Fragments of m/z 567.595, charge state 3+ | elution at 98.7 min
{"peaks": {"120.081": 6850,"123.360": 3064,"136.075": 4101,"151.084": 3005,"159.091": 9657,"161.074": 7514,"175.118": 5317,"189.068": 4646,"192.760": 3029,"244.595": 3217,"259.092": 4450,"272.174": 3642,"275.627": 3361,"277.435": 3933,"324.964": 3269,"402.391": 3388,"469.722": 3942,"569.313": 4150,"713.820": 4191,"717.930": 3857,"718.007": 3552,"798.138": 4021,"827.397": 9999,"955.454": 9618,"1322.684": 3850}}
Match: GMEEWIQEESGHLR
How sure: 0.90
PTMs: none | Chemical formula: C72H109N21O25S | Calculated mass: 1699.7624 Da | Bonds covered: 5 of 13 | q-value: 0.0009 | Measured neutral mass: 1699.763 Da | Order taken from the database: G1-M2, E3-I6, S10-L13
Fragment annotation:
159.091	Imm-W
161.074	a2
175.118	y1
189.068	b2
259.092	int(EE)
469.722	y8-NH3^2
569.313	y5
827.397	y7
955.454	y8

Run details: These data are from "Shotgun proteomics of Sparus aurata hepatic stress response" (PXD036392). Taxonomy: Sparus aurata. Sample conditions: material: liver; trial: overcrowding; time: 54 days. Digest: trypsin. The instrument was Q Exactive.